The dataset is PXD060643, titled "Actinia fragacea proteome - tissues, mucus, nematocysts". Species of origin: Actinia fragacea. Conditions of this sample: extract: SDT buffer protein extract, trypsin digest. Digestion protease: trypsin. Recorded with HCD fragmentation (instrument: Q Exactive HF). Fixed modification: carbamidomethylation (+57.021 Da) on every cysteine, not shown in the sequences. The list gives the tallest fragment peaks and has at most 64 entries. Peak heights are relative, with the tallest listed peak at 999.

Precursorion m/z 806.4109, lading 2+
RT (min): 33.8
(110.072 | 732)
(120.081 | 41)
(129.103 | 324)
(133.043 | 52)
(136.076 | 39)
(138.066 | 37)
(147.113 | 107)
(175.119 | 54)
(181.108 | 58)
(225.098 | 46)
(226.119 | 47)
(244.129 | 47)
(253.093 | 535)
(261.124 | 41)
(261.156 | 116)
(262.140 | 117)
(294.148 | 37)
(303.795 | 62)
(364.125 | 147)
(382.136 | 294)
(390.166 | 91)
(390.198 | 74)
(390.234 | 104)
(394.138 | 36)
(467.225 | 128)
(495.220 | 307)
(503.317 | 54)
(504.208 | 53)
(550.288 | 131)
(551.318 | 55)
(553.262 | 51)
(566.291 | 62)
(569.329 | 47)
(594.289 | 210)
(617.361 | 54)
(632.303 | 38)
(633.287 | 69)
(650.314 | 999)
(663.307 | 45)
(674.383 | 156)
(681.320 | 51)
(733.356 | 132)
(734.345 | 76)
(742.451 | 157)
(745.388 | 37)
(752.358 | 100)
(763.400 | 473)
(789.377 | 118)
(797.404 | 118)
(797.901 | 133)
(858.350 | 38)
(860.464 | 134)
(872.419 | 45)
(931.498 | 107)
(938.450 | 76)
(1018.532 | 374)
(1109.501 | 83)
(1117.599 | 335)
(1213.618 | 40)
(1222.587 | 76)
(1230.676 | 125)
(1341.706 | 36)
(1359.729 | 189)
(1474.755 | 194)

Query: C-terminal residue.
The residue is lysine (K).

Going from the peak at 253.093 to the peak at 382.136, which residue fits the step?
A residue mass of 129.043, that of glutamate (E), matches the observed gap of 129.043.

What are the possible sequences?
1. HDEIVSAWGNLKDK (0.99)

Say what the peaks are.
110.072 imm. H
129.103 y1-H2O
147.113 y1
225.098 a2
244.129 y2-H2O
253.093 b2
262.140 y2
364.125 b3-H2O
382.136 b3
390.234 y3
467.225 a4
495.220 b4
503.317 y4
566.291 a5
594.289 b5
617.361 y5
663.307 b6-H2O
674.383 y6
681.320 b6
733.356 b13++
734.345 b7-H2O
752.358 b7
797.404 prec-H2O++
797.901 prec-NH3++
860.464 y7
931.498 y8
1018.532 y9
1109.501 b10
1117.599 y10
1222.587 b11
1230.676 y11
1341.706 y12-H2O
1359.729 y12
1474.755 y13